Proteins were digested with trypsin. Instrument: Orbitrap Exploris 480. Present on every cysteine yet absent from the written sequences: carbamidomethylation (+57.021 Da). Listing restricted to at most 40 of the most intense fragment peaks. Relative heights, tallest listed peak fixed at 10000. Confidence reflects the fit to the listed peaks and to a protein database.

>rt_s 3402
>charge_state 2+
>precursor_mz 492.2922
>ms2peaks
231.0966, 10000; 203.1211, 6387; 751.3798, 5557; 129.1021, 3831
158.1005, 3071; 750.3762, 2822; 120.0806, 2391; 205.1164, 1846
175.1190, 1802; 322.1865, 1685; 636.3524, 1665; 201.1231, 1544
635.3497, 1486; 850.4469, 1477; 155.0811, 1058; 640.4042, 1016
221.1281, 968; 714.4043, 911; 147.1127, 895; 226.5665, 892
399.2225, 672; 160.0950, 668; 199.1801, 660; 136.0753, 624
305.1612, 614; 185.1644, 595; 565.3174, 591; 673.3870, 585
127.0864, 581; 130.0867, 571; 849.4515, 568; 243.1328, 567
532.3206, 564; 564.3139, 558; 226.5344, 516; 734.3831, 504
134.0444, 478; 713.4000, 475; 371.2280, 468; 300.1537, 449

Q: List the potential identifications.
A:
  IKEIVGIPD: high
  IKELVGIPD: very low

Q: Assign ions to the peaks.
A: y1+ 134.0444, y2+ 231.0966, b3+ 371.2280, b6+ 640.4042

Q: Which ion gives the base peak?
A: Ion: y2+. m/z: 231.0966. Corresponds to the last 2 residues (PD), charge 1+.